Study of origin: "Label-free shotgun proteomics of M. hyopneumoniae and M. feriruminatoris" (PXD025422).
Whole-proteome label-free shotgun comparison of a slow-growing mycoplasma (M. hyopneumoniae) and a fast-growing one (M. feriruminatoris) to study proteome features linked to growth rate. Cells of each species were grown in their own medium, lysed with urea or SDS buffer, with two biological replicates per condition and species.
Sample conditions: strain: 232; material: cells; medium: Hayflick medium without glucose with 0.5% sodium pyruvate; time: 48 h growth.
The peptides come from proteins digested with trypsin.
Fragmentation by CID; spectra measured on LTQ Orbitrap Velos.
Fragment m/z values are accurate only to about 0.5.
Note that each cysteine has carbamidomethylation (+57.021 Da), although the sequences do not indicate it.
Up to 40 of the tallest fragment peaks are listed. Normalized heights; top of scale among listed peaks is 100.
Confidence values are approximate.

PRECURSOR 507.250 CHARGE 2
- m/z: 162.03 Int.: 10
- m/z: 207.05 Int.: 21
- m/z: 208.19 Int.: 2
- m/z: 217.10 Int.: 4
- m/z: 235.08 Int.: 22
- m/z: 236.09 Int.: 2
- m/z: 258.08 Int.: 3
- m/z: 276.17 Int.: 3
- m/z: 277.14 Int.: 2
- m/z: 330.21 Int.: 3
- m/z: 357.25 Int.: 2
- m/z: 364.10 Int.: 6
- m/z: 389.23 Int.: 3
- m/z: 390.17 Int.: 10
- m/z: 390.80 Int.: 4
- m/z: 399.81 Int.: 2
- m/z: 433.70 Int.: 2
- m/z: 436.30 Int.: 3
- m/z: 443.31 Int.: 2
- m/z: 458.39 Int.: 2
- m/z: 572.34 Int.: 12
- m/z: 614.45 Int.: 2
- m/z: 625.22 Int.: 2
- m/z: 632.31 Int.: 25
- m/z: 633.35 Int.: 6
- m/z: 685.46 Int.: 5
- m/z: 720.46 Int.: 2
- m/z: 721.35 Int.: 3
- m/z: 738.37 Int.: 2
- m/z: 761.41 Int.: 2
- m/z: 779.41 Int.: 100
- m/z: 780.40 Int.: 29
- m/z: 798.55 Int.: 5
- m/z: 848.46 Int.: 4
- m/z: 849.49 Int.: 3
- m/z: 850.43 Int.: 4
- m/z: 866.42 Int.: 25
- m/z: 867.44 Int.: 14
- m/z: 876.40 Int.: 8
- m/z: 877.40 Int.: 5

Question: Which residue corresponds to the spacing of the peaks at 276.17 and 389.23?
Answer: The step is 113.06; leucine or isoleucine (L/I) has residue mass 113.08 and matches it.

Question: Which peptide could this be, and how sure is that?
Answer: FSFENLEK (99%)

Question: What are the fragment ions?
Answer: a2 207.05; b2-H2O 217.10; b2 235.08; y2-H2O 258.08; y2 276.17; b3-H2O 364.10; y3 389.23; y6(2+) 390.17; y5-H2O 614.45; b5 625.22; y5 632.31; y5 M+1 633.35; b6-NH3 721.35; b6 738.37; y6-H2O 761.41; y6 779.41; y6 M+1 780.40; y7-H2O 848.46; b7-NH3 850.43; y7 866.42

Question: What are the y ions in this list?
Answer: y2, y3, y5, y6 and y7.

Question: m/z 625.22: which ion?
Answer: Identity of m/z 625.22: b5 - the first 5 residues (FSFEN), charge 1+.

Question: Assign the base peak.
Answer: Peak m/z 779.41 -> y6: the last 6 residues (FENLEK), charge 1+.

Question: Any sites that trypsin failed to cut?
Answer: No, none.